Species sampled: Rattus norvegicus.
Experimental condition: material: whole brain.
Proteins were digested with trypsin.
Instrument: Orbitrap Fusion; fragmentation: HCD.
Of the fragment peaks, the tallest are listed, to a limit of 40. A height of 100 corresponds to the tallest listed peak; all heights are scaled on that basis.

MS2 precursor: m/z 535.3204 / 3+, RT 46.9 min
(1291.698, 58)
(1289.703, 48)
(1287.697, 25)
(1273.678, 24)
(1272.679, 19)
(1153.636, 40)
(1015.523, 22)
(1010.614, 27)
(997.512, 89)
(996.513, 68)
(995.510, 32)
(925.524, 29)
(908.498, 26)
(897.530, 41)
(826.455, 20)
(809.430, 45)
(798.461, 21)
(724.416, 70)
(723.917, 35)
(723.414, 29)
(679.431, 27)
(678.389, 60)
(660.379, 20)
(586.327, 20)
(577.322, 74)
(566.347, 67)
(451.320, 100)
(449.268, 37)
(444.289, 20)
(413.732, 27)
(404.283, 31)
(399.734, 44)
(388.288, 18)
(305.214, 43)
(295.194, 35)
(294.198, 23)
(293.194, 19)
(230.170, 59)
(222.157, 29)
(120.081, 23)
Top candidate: [TMTpro]-RFSMVIDK[TMTpro] (secure)
PTMs: a TMTpro tag on the N-terminus and a TMTpro tag on K8 | Theoretical neutral mass: 1602.9413 Da | Bond coverage: 4 of 7 | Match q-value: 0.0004 | Taxon: Rattus norvegicus | Neutral mass: 1602.939 Da | Residues the ladder does not order: R1-M4
Peak labels:
- imm F, 120.08
- tag ion, 305.21
- b4^2+, 413.73
- y1, 451.32
- y2, 566.35
- b7^2+, 577.32
- b3-NH3, 678.39
- y3, 679.43
- a4, 798.46
- b4-NH3, 809.43
- b4, 826.46
- a5, 897.53
- b5-NH3, 908.50
- b5, 925.52
- b7, 1153.64